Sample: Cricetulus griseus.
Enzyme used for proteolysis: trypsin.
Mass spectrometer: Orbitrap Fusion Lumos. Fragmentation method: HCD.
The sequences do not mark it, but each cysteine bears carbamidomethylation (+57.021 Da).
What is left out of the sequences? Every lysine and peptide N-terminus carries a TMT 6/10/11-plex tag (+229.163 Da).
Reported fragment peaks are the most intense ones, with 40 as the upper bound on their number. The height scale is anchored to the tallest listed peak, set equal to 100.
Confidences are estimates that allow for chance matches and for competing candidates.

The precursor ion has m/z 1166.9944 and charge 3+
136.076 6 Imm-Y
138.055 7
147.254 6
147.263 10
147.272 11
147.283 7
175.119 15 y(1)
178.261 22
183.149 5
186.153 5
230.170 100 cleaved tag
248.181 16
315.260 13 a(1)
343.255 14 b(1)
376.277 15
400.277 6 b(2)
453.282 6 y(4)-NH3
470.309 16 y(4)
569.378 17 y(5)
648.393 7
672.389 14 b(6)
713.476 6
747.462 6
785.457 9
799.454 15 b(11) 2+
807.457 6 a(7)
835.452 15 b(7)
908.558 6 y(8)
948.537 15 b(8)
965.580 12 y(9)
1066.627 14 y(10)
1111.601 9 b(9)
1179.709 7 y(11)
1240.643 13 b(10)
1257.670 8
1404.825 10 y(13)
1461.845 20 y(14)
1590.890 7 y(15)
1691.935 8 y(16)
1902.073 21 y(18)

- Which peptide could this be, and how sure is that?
  IGGAGSYIYEKPLTEGPQITGPIEVPVVR
How sure: firm, 99%
Other contenders: none found

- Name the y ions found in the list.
  y1, y4, y5, y8, y9, y10, y11, y13, y14, y15, y16 and y18.

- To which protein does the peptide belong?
  Cysteine-rich protein 1 (H671_5g13726, A0A061I022), residues 73 to 101; it is shared, with other genes numbering 2.